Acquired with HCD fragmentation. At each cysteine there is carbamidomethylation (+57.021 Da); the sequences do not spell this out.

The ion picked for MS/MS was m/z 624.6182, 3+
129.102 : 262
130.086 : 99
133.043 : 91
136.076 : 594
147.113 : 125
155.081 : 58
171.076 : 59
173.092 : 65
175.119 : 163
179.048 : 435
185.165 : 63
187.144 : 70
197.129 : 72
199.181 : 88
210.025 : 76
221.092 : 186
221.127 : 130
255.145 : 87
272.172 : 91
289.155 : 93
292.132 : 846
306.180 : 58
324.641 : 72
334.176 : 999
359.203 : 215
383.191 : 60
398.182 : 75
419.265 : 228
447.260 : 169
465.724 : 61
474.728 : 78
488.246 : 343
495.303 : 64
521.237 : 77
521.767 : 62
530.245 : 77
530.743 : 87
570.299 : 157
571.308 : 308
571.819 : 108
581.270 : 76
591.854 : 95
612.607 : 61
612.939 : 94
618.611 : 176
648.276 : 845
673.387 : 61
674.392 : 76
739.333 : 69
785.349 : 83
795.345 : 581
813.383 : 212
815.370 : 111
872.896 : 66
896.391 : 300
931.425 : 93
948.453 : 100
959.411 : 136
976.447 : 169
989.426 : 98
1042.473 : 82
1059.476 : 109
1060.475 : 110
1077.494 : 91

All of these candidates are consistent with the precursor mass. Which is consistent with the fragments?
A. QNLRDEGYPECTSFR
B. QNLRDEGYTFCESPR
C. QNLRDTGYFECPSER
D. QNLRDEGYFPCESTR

QNLRDEGYTFCESPR, choice B. Matches among the b and y ions: 6 for A, 12 for B, 7 for C and 6 for D.

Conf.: confident
Fragment matches:
ion	m/z
immonium C(cam)	133.043
immonium Y	136.076
y1	175.119
int GY	221.092
y2-NH3	255.145
y2	272.172
y5^2	324.641
y3	359.203
y4	488.246
b9-H2O^2	530.245
b9-NH3^2	530.743
prec-H2O^3	618.611
y5	648.276
b6-NH3	739.333
y6	795.345
b7	813.383
y13^2	815.370
y7	896.391
a8	948.453
b8	976.447
b9-NH3	1060.475
b9	1077.494